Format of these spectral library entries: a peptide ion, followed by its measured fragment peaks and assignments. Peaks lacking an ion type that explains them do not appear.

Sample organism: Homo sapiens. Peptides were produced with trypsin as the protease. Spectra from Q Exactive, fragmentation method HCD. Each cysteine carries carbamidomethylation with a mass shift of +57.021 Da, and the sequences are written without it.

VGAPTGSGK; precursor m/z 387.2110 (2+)
657.323,6% "y8-NH3" | 570.286,6% "b7" | 546.287,15% "y6" | 483.257,6% "b6" | 327.165,13% "int(GAPT)" | 256.129,12% "int(PTG)" | 238.118,11% "int(PTG-H2O)" | 228.132,11% "b3"
200.138,7% "a3" | 157.097,9% "b2" | 147.113,35% "y1" | 130.086,21% "y1-NH3" | 129.102,100% "a2"
Reliability: 0.98